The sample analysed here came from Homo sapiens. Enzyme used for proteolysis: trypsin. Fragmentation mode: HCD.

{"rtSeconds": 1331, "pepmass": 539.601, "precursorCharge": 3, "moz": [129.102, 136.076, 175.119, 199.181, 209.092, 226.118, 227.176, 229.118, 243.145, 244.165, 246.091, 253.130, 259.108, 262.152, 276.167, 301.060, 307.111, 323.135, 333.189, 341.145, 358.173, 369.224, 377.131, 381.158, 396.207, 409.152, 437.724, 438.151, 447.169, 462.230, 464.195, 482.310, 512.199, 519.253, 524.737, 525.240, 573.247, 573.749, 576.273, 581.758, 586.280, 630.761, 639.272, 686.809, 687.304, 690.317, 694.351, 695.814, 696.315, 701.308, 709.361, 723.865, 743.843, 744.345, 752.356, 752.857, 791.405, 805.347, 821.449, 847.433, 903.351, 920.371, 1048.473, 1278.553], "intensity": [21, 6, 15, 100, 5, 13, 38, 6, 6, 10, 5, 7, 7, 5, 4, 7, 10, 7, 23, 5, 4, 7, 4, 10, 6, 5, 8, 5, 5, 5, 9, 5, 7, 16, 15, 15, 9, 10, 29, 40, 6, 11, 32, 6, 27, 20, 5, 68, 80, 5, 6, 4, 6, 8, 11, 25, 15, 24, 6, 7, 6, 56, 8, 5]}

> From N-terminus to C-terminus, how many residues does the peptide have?
Peptide length = 15 residues.

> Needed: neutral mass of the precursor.
Neutral mass = 3 × (m/z − 1.00728) = 1615.781 Da.

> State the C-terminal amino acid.
Arginine, i.e. R.

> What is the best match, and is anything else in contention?
LLLDNKDDNGGEASR - high, 99%

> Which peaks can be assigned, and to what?
- 199.181: a2
- 696.315: y13++ isotope
- 695.814: y13++
- 920.371: y9
- 581.758: y11++
- 227.176: b2
- 639.272: y12++
- 576.273: y6
- 687.304: y13-NH3++
- 805.347: y8
- 333.189: y3
- 690.317: y7
- 519.253: y5
- 525.240: y10++ isotope
- 175.119: y1
- 524.737: y10++
- 630.761: y12-NH3++
- 752.356: y14++
- 573.749: y11-NH3++ isotope
- 573.247: y11-NH3++
- 1048.473: y10
- 744.345: y14-NH3++ isotope
- 743.843: y14-NH3++
- 229.118: internal-LD
- 243.145: internal-NK
- 686.809: y13-H2O++
- 903.351: y9-NH3
- 462.230: y4
- 262.152: y2
- 358.173: internal-DNK

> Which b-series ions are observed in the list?
b2.

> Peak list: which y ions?
y1, y2, y3, y4, y5, y6, y7, y8, y9, y10, y11, y12, y13 and y14.

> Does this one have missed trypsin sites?
No cut occurred after K6, so the count is 1.

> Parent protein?
E3 ubiquitin-protein ligase RNF123 (RNF123, Q5XPI4), residues 510 to 524.